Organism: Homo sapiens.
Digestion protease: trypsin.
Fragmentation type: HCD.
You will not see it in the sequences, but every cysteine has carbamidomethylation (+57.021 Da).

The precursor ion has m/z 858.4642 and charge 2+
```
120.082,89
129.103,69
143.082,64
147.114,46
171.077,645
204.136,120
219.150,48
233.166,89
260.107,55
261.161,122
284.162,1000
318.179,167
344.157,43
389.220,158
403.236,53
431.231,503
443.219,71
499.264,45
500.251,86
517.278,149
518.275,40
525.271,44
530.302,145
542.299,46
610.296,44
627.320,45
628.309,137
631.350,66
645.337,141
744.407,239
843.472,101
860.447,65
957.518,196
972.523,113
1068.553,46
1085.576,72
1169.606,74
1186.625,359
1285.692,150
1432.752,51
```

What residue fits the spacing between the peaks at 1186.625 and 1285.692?
Measured gap 99.067 versus residue mass 99.068: a match to valine (V).

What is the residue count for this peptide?
A total of 15 residues.

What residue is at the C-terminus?
Lysine, written K.

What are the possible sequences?
[Acetyl]-QLFVTQNVVQQANGK
Match probability: 99%

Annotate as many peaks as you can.
immonium F: 120.08
y1-H2O: 129.10
a1: 143.08
y1: 147.11
b1: 171.08
y2: 204.14
internal LF-CO: 233.17
internal LF: 261.16
b2: 284.16
y3: 318.18
internal TQN: 344.16
y4: 389.22
a3: 403.24
b3: 431.23
y5-NH3: 500.25
y5: 517.28
b4: 530.30
y6-NH3: 628.31
b5: 631.35
y6: 645.34
y7: 744.41
y8: 843.47
y9: 957.52
b8: 972.52
y10-NH3: 1068.55
y10: 1085.58
y11-NH3: 1169.61
y11: 1186.63
y12: 1285.69
y13: 1432.75

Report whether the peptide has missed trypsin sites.
No missed cleavages.